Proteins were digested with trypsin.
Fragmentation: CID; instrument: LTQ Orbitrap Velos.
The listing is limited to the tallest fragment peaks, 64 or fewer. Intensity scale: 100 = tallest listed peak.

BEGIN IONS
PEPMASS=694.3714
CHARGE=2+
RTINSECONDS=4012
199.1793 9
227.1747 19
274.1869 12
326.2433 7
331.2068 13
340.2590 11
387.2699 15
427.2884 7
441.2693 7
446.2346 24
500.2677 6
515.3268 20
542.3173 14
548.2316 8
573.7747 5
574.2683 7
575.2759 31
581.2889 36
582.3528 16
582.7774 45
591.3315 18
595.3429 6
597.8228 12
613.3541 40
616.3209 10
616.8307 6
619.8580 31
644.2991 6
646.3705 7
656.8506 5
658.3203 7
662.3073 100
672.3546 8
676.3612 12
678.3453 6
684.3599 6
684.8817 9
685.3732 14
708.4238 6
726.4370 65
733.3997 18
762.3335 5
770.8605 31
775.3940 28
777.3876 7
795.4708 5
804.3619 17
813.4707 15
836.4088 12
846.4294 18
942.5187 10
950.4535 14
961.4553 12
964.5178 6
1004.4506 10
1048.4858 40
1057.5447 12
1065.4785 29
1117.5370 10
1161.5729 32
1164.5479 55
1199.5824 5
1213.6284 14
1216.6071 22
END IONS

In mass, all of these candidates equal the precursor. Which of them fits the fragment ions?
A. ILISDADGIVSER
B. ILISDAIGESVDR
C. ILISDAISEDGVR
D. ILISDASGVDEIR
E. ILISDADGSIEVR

C, that is, ILISDAISEDGVR. Per candidate, the matched b and y ions number 12 for A, 14 for B, 21 for C, 12 for D and 13 for E.

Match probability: 0.99
Fragment annotation: 274.1869 -> y2, 331.2068 -> y3, 446.2346 -> y4, 575.2759 -> y5, 662.3073 -> y6, 775.3940 -> y7, 846.4294 -> y8, 961.4553 -> y9, 1048.4858 -> y10, 1161.5729 -> y11, 581.2889 -> y11^2, 227.1747 -> b2, 340.2590 -> b3, 427.2884 -> b4, 542.3173 -> b5, 613.3541 -> b6, 726.4370 -> b7, 813.4707 -> b8, 942.5187 -> b9, 1057.5447 -> b10, 1213.6284 -> b12, 644.2991 -> y6-H2O, 595.3429 -> b6-H2O, 708.4238 -> b7-H2O, 199.1793 -> a2, 685.3732 -> parent-H2O^2